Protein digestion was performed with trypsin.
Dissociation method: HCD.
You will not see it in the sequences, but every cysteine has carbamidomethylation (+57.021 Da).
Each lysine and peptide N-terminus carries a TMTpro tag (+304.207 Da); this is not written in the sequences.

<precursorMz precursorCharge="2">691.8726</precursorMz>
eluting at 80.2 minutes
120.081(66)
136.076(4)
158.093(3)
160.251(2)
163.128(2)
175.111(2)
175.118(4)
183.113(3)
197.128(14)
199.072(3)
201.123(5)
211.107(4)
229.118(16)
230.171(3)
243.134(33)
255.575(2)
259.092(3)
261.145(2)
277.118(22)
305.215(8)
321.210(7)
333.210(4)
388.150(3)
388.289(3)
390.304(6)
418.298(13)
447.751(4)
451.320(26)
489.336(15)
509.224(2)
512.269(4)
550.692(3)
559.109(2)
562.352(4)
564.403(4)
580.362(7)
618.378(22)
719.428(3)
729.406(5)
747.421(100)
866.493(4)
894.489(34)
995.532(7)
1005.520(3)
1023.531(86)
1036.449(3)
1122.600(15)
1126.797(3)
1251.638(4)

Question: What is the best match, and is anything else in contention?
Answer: IAEEFEVEL
Posterior probability: 99%
Competing matches: none

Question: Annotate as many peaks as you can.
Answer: {"F immonium": 120.081, "int EV-28": 201.123, "int EV-18": 211.107, "int EV": 229.118, "y2-18": 243.134, "int EE": 259.092, "y2": 261.145, "int EF": 277.118, "intact tag": 305.215, "a1": 390.304, "b1": 418.298, "b2": 489.336, "b3": 618.378, "a4": 719.428, "b4-18": 729.406, "b4": 747.421, "a5": 866.493, "b5": 894.489, "a6": 995.532, "b6-18": 1005.520, "b6": 1023.531, "b7": 1122.600, "b8": 1251.638}